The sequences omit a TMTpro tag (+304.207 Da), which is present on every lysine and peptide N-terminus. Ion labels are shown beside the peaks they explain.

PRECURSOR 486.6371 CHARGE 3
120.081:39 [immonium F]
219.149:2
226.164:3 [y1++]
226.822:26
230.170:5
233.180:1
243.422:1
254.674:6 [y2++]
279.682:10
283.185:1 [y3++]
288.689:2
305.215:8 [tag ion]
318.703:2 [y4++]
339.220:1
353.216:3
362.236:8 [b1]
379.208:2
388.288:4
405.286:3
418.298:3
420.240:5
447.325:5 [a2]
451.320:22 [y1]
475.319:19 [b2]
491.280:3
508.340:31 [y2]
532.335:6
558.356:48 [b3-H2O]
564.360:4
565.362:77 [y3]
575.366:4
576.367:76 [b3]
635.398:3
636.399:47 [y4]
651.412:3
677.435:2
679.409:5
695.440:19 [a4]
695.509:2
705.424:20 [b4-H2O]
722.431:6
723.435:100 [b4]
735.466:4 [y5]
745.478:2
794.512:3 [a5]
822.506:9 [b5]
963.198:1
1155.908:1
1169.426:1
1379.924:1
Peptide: GITFVAGGK, probability 0.99
Modified residues: only the fixed ones
Molecular formula: C55[13C]14H114N12[15N]4O17
Matched intensity: 83%
Protein: Glycerol-3-phosphate dehydrogenase (glpD, Q6MR87)
Location: 368-376
Neutral mass: 1456.889 Da
Stretches of unproven order: none

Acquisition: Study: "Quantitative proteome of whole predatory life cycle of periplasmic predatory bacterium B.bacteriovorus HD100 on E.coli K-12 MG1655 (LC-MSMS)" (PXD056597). Organism: Bdellovibrio bacteriovorus HD100. Experimental condition: strain: HD100 and K-12 MG1655; material: cell pellet; genotype: wild type; medium: Ca/HEPES buffer. Cleavage enzyme: trypsin. The spectra were recorded on Orbitrap Fusion Lumos.